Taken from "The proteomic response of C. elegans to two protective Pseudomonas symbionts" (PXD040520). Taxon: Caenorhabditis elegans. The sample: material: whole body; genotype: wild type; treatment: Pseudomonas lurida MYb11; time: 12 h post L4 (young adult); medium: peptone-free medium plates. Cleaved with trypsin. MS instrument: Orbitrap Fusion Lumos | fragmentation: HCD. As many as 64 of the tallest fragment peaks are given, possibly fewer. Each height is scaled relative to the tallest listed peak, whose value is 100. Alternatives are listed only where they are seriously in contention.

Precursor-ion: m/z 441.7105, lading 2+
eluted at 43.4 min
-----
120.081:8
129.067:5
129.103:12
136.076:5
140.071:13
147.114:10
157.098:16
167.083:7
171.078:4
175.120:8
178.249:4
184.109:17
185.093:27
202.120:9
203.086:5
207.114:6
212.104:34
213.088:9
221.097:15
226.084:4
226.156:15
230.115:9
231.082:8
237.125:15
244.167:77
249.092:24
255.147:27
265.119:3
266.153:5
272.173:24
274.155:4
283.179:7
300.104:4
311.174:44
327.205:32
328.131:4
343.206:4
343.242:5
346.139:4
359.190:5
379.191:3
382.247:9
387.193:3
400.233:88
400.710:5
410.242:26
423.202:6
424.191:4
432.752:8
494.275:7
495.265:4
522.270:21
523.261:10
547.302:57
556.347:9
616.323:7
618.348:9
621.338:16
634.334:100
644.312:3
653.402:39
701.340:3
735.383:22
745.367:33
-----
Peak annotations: 120.081 -> imm(F); 175.120 -> y1; 185.093 -> b2-64; 221.097 -> a2; 231.082 -> b2-18; 249.092 -> b2; 255.147 -> y2-17; 272.173 -> y2; 274.155 -> y5^2; 359.190 -> y7-18^2; 400.233 -> y4; 547.302 -> y5; 616.323 -> y6-18; 634.334 -> y6; 644.312 -> b7-64; 735.383 -> y7
Possible sequences:
  M(ox)TSFGAPR [very strong]
PTMs: oxidation on M1; Theoretical neutral mass: 881.4065 Da; Bonds covered: 6 of 7; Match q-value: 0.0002; Observed mass: 881.406 Da; Order not fixed by the main ion series: G5-A6